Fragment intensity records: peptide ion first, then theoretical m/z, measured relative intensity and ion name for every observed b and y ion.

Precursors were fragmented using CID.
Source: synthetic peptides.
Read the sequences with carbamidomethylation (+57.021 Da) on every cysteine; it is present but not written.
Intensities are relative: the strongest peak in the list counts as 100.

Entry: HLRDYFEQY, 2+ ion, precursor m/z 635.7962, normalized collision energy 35
182.081 1 y_1
251.150 3 b_2
261.643 1 b_4++
310.140 3 y_2
343.174 1 b_5++
407.251 2 b_3
416.709 3 b_6++
439.182 1 y_3
481.230 11 b_7++
522.278 8 b_4
545.259 100 b_8++
567.267 1 y_8++
586.251 1 y_4
685.342 4 b_5
749.314 2 y_5
832.410 10 b_6
864.341 1 y_6
961.453 18 b_7
1020.442 6 y_7
1089.511 2 b_8
1133.526 2 y_8

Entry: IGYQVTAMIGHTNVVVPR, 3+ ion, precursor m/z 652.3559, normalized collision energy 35
186.124 1 y_3++
272.172 4 y_2
285.192 1 y_5++
334.176 4 b_3
342.214 1 y_6++
371.240 3 y_3
392.737 1 y_7++
461.267 6 y_8++
462.235 8 b_4
470.309 11 y_4
489.778 12 y_9++
546.320 11 y_10++
561.303 17 b_5
569.377 4 y_5
586.300 4 b_11++
611.840 18 y_11++
636.824 6 b_12++
647.358 1 y_12++
662.351 1 b_6
683.420 4 y_6
693.845 4 b_13++
697.882 100 y_13++
733.388 4 b_7
743.380 8 b_14++
747.417 73 y_14++
784.468 6 y_7
792.914 2 b_15++
811.446 49 y_15++
864.428 6 b_8
890.974 1 b_17++
892.977 24 y_16++
977.512 4 b_9
978.548 5 y_9
1034.534 1 b_10
1091.632 1 y_10
1171.593 2 b_11
1222.672 1 y_11
1272.641 1 b_12
1293.710 1 y_12
1386.683 1 b_13

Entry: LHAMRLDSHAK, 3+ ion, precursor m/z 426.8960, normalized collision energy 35
126.079 1 b_2++
147.113 4 y_1
178.108 11 y_3++
218.150 6 y_2
221.624 1 y_4++
227.118 1 b_4++
251.150 100 b_2
279.138 1 y_5++
305.168 3 b_5++
322.187 9 b_3
335.680 1 y_6++
355.209 3 y_3
361.710 2 b_6++
413.730 3 y_7++
419.224 13 b_7++
442.241 27 y_4
453.228 1 b_4
462.740 1 b_8++
479.250 22 y_8++
531.269 37 b_9++
557.268 3 y_5
566.788 30 b_10++
583.298 54 y_10++
609.329 1 b_5
670.352 2 y_6
722.413 1 b_6
826.453 1 y_7
837.440 4 b_7
924.472 1 b_8
1028.531 1 y_9

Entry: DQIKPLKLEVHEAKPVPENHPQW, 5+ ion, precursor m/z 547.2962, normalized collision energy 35
205.097 51 y_1
243.140 3 b_4++
244.093 42 b_2
275.173 1 b_7+++
284.137 2 y_4++
312.867 2 b_8+++
333.156 7 y_2
341.159 4 y_5++
348.208 2 b_6++
357.177 9 b_3
388.904 2 b_10+++
411.212 4 y_10+++
412.255 8 b_7++
430.208 73 y_3
434.591 23 b_11+++
434.891 23 y_11+++
454.206 60 y_7++
468.797 9 b_8++
477.605 18 b_12+++
477.905 18 y_12+++
485.272 13 b_4
501.284 54 b_13+++
503.741 25 y_8++
523.592 15 y_13+++
533.319 50 b_9++
552.267 4 y_9++
556.615 44 y_14+++
582.325 5 b_5
599.629 7 y_15+++
616.315 9 y_10++
637.323 55 y_16+++
641.707 15 b_17+++
651.382 41 b_11++
651.833 41 y_11++
680.022 20 y_17+++
681.310 22 y_5
695.409 7 b_6
715.904 22 b_12++
716.354 24 y_12++
717.716 100 y_18+++
722.735 73 b_19+++
750.067 79 y_19+++
751.422 23 b_13++
784.884 2 y_13++
800.773 4 b_21+++
810.353 5 y_6
815.470 20 b_14++
823.504 8 b_7
830.460 1 y_21+++
834.418 3 y_14++
843.459 2 b_22+++
873.146 2 y_22+++
907.406 24 y_7
936.588 1 b_8
955.481 3 y_16++
1006.474 1 y_8
1019.529 1 y_17++
1026.578 1 b_18++
1065.630 1 b_9
1083.599 1 b_19++
1103.527 3 y_9
1124.597 1 y_19++
1164.699 1 b_10
1188.645 1 y_20++
1200.655 1 b_21++
1301.758 1 b_11
1302.659 1 y_11
1430.800 1 b_12